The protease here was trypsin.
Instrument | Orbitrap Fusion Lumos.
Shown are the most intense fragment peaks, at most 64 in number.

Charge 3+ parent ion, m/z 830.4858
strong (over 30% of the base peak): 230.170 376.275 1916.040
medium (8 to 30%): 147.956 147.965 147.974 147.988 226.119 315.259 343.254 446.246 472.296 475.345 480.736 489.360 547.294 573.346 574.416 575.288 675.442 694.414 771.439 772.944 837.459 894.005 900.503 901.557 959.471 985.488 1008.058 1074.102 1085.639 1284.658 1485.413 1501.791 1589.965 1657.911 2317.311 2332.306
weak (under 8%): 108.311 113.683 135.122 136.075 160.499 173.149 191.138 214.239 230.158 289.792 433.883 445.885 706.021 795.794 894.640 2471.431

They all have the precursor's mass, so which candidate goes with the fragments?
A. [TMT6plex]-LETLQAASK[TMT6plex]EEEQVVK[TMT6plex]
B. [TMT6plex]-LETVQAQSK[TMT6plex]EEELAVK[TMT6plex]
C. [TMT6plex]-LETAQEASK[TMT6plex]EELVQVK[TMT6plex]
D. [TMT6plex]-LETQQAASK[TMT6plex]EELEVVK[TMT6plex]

D. The b and y ions that match come to 9 for A, 7 for B, 7 for C and 14 for D.

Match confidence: 99%
Interpreted peaks: 230.170: tag ion, 315.259: a1, 343.254: b1, 376.275: y1, 472.296: b2, 475.345: y2, 573.346: b3, 574.416: y3, 772.944: b10++, 837.459: b11++, 894.005: b12++, 900.503: b6, 1008.058: b14++, 1074.102: y15++, 1589.965: y10, 1916.040: b13